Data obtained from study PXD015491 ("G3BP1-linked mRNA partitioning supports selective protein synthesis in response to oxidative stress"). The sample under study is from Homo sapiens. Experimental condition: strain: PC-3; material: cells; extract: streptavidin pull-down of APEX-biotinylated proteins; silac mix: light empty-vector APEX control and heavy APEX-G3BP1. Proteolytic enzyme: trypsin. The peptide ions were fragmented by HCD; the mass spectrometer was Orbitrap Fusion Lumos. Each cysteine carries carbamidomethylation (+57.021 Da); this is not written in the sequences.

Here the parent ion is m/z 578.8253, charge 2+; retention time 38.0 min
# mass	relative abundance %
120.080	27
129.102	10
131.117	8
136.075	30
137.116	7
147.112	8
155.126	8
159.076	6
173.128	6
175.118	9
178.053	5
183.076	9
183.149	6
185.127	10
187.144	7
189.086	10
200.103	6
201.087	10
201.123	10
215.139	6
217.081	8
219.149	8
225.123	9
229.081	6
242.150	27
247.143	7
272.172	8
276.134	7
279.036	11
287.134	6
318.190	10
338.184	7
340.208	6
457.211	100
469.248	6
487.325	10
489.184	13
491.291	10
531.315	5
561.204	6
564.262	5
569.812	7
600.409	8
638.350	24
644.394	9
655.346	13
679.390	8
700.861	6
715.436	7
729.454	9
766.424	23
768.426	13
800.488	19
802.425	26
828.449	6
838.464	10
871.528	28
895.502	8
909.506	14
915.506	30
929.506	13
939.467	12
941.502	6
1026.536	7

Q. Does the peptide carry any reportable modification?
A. Yes, modified as follows: a heavy SILAC label on K10.

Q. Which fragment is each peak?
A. 915.506 (y8), 242.150 (b2), 120.080 (immonium F), 802.425 (y7), 655.346 (y6), 225.123 (b2-NH3), 155.126 (y1), 569.812 (prec-H2O(2+)), 137.116 (y1-H2O), 1026.536 (y9-NH3), 469.248 (y4), 340.208 (y3)

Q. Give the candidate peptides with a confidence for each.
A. LQIFSVEGQK(+8), probability 0.99